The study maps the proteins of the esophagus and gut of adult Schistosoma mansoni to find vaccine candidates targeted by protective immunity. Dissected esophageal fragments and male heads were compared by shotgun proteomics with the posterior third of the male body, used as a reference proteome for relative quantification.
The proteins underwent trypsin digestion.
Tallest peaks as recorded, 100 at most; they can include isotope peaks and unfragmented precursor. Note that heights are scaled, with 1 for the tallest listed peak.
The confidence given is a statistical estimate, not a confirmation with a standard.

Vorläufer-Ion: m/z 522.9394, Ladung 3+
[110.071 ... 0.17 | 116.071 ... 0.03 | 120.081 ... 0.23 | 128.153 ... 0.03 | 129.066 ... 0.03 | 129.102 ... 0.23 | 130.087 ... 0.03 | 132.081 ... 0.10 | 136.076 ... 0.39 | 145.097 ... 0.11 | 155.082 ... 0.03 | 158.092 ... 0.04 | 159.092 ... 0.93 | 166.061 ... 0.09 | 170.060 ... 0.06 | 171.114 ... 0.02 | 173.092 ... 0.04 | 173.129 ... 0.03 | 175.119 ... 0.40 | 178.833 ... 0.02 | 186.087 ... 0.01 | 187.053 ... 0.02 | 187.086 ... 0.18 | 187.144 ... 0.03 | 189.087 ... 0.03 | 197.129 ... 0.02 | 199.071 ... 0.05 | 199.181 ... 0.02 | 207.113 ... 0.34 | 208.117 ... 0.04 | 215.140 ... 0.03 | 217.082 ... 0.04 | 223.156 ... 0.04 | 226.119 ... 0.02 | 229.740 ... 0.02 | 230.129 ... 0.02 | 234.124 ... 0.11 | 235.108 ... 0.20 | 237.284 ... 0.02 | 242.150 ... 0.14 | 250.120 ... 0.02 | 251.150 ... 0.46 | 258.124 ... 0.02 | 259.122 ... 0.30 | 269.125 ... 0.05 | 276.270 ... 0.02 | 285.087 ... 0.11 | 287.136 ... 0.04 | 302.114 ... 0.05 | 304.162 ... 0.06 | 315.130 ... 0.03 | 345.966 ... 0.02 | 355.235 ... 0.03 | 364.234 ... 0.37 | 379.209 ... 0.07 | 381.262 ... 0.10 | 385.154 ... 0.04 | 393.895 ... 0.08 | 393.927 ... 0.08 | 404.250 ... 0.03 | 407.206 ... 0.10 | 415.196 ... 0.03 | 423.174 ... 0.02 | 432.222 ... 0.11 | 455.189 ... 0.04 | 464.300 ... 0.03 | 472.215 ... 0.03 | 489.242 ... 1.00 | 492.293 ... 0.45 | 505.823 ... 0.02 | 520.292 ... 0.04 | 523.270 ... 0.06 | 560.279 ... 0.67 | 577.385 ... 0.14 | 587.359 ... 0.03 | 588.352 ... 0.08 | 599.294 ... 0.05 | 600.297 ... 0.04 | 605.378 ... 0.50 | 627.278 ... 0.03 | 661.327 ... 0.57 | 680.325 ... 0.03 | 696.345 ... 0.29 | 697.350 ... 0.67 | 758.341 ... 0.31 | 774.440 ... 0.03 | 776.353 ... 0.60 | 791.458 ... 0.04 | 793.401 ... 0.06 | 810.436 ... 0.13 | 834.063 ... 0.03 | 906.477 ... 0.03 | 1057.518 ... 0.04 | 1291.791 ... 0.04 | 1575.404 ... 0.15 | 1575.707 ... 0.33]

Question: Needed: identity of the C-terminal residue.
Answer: It is arginine (R).

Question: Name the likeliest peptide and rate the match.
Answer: LHLQLWDTAGQER
ID confidence: 0.99

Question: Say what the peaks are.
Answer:
  110.071 imm(H)
  129.066 int. AG
  145.097 int. TA-28
  155.082 int. TA-18
  158.092 y1-17
  159.092 imm(W)
  173.092 int. TA
  175.119 y1
  186.087 int. GQ
  189.087 int. DT-28
  199.071 int. DT-18
  217.082 int. DT
  223.156 a2
  242.150 int. LQ
  251.150 b2
  287.136 y2-17
  302.114 int. WD
  304.162 y2
  315.130 int. GQE
  355.235 int. LQL
  364.234 b3
  379.209 int. HLQ
  415.196 y3-17
  432.222 y3
  464.300 a4
  472.215 y4-17
  489.242 y4
  492.293 b4
  560.279 y5
  577.385 a5
  588.352 b5-17
  605.378 b5
  661.327 y6
  758.341 y7-18
  776.353 y7
  791.458 b6
  906.477 b7